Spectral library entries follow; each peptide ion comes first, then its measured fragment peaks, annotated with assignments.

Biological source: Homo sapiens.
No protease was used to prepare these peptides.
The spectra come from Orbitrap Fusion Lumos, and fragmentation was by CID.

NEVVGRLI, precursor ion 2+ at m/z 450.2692
136.076 1
151.080 3
151.087 5
178.259 19
182.081 3
186.124 3
202.107 5
216.098 8 a_2
219.076 4
226.082 17 b_2-H2O
244.092 46 b_2
245.185 3 y_2
250.107 6
250.154 2
298.201 3
315.166 4 a_3
326.134 2 b_3-NH3
343.161 90 b_3
343.710 16
345.240 1
366.140 1
384.722 7 b_7 2+
394.091 3
397.187 6
397.233 6
401.287 3 y_3
407.029 2
422.592 3
422.928 2
423.208 2
423.543 3
425.203 3 b_4-NH3
425.774 3
431.756 3
432.203 2
432.236 2
432.337 3
432.754 3
432.782 4
432.874 6
433.240 4
434.083 6
445.247 5
458.308 53 y_4
485.285 5
503.710 3
551.315 2
557.376 100 y_5
567.363 5
568.230 8
582.844 1
583.307 3
584.250 5
584.744 8
585.372 1
602.828 3
611.835 3
628.340 2
655.353 6 b_6
656.445 72 y_6
656.510 2
699.406 31
768.435 10 b_7
795.470 2
Estimated confidence: confident